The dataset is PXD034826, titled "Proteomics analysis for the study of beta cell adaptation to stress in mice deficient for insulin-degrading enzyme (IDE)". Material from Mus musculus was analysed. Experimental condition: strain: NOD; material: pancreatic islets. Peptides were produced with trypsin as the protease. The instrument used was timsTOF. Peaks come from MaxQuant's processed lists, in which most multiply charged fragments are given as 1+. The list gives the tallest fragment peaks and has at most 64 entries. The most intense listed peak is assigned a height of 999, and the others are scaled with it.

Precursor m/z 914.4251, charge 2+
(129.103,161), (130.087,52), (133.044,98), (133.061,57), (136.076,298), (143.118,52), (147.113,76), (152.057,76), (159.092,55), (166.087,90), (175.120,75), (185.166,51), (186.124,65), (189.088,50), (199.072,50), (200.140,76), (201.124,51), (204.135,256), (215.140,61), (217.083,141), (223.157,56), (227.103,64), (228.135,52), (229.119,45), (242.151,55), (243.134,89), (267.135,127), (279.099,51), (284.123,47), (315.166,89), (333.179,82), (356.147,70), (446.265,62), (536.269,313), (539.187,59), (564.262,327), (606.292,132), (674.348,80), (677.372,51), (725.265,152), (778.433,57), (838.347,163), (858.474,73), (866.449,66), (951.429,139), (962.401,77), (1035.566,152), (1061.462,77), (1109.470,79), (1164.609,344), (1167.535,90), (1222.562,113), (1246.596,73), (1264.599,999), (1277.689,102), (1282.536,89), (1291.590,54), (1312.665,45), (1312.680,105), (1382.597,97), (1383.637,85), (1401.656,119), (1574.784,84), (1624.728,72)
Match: C[Pyro-carbamidomethyl]GILHPGEDFLC[Carbamidomethyl]LEGK (confidence 0.70)
Observed mass: 1826.836 Da
Peak assignments: 129.103 y1-H2O, 130.087 y1-NH3, 133.044 imm. C(cam), 147.113 y1, 186.124 y2-H2O, 204.135 y2, 215.140 LE-CO internal, 243.134 LE internal, 284.123 PGE internal, 315.166 y3-H2O, 333.179 y3, 446.265 y4, 536.269 a5, 564.262 b5, 606.292 y5, 866.449 y7, 962.401 b9, 1109.470 b10, 1167.535 y10, 1222.562 b11, 1246.596 y11-H2O, 1264.599 y11, 1382.597 b12, 1383.637 y12-H2O, 1401.656 y12, 1624.728 b14